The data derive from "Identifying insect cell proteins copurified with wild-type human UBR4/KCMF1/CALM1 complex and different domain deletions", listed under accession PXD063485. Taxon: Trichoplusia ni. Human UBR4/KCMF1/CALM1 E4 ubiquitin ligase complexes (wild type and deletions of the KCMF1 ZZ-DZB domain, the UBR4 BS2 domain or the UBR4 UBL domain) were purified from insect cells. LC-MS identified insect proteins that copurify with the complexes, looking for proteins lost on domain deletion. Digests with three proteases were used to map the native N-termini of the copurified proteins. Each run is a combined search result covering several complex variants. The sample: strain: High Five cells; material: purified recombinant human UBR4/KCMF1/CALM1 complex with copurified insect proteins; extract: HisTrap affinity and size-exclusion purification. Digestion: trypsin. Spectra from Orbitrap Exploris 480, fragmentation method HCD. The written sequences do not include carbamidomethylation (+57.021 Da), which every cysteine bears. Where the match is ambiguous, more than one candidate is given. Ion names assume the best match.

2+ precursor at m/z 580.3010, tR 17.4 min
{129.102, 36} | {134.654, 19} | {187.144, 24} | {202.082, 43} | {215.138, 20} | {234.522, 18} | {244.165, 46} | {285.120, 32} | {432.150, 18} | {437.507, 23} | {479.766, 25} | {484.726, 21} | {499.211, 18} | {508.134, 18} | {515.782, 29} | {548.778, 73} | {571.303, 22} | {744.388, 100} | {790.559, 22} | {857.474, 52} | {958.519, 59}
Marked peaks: 744.388 = y6, 958.519 = y8, 857.474 = y7, 244.165 = y2, 202.082 = b2, 129.102 = y1-H2O, 285.120 = b3-H2O, 479.766 = y8++, 187.144 = int TL-CO, 215.138 = int TL
Candidate peptides:
1) NSTLEQDKPK - fairly high
PTMs: none | Chemical formula: C48H82N14O19 | Precursor mass error: -0.5 ppm | Matched intensity: 61% | Cleavages seen: 4 of 9 | Protein's organism: Trichoplusia ni | Measured neutral mass: 1158.587 Da | Residues the ladder does not order: N1-S2, E5-K8, P9-K10